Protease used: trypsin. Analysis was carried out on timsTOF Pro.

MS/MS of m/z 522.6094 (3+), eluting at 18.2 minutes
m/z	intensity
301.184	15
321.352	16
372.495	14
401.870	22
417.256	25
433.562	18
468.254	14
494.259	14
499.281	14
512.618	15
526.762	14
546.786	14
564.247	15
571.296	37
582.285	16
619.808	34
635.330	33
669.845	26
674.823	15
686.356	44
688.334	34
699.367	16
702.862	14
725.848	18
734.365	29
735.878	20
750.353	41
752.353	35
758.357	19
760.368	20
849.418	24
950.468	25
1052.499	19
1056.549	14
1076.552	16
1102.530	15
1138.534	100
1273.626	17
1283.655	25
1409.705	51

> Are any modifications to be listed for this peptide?
Yes, the peptide carries oxidation on M11.

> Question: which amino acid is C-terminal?
K, lysine.

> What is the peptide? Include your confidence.
* VGATVSTTVDM(+15.99)ANRK | probable

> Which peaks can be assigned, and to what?
417.256 -> y3, 635.330 -> y5, 669.845 -> y12^2, 686.356 -> y6-CH4SO, 699.367 -> b8-H2O, 750.353 -> y6, 849.418 -> y7, 950.468 -> y8, 1138.534 -> y10, 1409.705 -> y13

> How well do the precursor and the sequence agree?
theoretical_mz=522.6032; error=+11.8 ppm.

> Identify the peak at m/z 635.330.
Peak m/z 635.330 -> y5: the last 5 residues (MANRK), charge 1+.

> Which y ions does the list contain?
y3, y5, y6, y7, y8, y10, y12 and y13.

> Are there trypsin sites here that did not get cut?
1, on the C-terminal side of R14.